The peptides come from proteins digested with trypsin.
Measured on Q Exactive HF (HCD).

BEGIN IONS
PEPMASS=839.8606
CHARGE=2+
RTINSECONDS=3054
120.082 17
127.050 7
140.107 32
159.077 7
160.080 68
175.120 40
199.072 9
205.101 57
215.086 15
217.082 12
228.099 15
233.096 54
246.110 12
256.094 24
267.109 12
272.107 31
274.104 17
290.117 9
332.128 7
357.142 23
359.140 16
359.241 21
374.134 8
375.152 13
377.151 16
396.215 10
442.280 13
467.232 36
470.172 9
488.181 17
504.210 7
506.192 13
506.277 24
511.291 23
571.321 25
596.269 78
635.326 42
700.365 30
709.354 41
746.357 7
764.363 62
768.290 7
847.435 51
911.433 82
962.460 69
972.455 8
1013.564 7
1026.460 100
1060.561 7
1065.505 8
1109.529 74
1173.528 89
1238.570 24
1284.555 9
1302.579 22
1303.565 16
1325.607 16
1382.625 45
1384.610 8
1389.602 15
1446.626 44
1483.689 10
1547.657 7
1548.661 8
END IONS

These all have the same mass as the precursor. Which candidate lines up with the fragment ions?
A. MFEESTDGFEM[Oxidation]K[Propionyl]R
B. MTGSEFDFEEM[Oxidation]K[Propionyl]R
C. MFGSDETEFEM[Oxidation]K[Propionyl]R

B, namely MTGSEFDFEEM[Oxidation]K[Propionyl]R. In terms of matched b and y ions, the counts are 5 for A, 16 for B and 7 for C.

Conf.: probable, 90%
Annotated peaks: 120.082 immonium F, 159.077 int TG, 175.120 y1, 199.072 int SE-H2O, 205.101 a2, 215.086 b2-H2O, 217.082 int SE, 228.099 int TGS-H2O, 233.096 b2, 246.110 int TGS, 256.094 int GSE-H2O, 272.107 b3-H2O, 274.104 int GSE, 290.117 b3, 359.140 b4-H2O, 359.241 y2, 375.152 int TGSE, 377.151 b4, 442.280 y3-CH4SO, 488.181 b5-H2O, 506.192 b5, 506.277 y3, 571.321 y4-CH4SO, 635.326 y4, 700.365 y5-CH4SO, 746.357 y5-H2O, 764.363 y5, 768.290 b7, 847.435 y6-CH4SO, 911.433 y6, 962.460 y7-CH4SO, 1026.460 y7, 1109.529 y8-CH4SO, 1173.528 y8, 1238.570 y9-CH4SO, 1284.555 y9-H2O, 1302.579 y9, 1325.607 y10-CH4SO, 1382.625 y11-CH4SO, 1389.602 y10, 1446.626 y11